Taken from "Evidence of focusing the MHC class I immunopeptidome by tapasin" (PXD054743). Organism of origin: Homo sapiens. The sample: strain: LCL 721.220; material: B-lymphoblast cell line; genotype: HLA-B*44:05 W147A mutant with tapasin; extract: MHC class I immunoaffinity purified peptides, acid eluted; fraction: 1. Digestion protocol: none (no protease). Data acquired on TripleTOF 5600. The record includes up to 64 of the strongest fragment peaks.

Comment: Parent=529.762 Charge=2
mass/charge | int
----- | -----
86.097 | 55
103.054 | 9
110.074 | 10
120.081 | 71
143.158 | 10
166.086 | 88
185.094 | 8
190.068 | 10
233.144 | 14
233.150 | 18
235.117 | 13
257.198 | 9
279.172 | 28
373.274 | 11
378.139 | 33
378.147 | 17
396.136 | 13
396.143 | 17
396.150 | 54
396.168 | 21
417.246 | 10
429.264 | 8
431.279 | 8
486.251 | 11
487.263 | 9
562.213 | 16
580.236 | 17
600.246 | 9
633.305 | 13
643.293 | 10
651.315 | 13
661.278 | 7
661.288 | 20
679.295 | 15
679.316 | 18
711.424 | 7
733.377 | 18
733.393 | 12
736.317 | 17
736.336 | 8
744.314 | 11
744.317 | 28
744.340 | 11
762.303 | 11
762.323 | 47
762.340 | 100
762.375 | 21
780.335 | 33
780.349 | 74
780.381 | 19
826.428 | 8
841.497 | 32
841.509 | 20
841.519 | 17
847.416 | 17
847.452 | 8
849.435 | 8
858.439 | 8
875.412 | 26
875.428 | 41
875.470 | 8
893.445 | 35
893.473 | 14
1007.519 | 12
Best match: EEHPSVTLF [99%]
Calculated mass: 1057.5080 Da; Matched intensity: 48%; Bonds covered: 5 of 8; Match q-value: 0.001; Source protein: Aminoacylase-1 (ACY1, Q03154); Measured neutral mass: 1057.509 Da
Peak annotations: y1 166.086, y2 279.172, b3 396.150, b5 580.236, b6 679.295, b7 780.349, b8 893.445, b3-H2O 378.139, b6-H2O 661.288, b7-H2O 762.340, b8-H2O 875.428, int(HP) 235.117, Imm-L/I 86.097, Imm-H 110.074, Imm-F 120.081